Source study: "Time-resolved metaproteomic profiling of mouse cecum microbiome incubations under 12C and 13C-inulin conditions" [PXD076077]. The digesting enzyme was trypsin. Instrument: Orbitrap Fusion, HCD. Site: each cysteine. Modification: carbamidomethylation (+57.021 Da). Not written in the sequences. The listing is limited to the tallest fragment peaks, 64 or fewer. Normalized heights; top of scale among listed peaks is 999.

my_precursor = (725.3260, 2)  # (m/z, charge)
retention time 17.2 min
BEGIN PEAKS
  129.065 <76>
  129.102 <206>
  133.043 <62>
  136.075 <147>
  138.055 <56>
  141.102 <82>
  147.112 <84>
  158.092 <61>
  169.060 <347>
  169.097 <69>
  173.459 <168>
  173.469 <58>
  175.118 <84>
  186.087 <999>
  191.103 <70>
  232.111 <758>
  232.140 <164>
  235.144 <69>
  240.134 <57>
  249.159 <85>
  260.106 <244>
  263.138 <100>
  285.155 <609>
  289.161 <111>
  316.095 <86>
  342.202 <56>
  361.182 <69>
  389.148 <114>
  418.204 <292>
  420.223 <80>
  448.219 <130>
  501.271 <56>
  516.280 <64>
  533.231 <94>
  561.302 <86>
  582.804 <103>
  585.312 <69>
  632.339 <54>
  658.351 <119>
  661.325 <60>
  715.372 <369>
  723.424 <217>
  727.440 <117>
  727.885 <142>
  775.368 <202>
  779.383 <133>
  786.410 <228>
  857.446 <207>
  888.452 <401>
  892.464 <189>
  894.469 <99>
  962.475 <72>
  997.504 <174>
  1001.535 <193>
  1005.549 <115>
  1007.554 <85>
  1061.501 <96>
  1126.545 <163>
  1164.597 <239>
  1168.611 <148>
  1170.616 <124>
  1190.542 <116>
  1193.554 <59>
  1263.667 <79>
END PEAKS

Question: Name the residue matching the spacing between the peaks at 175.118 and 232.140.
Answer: Between the peaks lies a gap of 57.022, matching glycine (G), for which the residue mass is 57.021.

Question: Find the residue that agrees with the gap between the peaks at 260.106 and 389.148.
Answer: The residue matching the gap of 129.042 is glutamate (E), residue mass 129.043.

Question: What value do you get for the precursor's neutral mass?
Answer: 1448.637 Da, the result of (m/z minus 1.00728) times 2.

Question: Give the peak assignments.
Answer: {"175.118": "y1 +R", "232.140": "y2 +G", "361.182": "y3 +E", "561.302": "y5 +SL", "658.351": "y6 +P", "715.372": "y7 +G", "786.410": "y8 +A", "857.446": "y9 +A", "1061.501": "y11 +GM[Oxidation]", "1190.542": "y12 +E", "260.106": "b2 +CV", "389.148": "b3 +E", "158.092": "y1-NH3", "420.223": "y9-H2O(2+)", "997.504": "y11-CH4SO", "1126.545": "y12-CH4SO", "133.043": "a1", "232.111": "a2"}

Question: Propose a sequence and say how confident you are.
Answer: CVEGM[Oxidation]AAGPSLEGR (firm, 99%)
Probably co-isolated: GQVYILNKDEGGR (2+), giving b2 186.087, b3 285.155, y3 289.161, y4 418.204, b4 448.219, y5 533.231, y6 661.325, y7 775.368, y8 888.452, y9 1001.535, y10 1164.597, y11 1263.667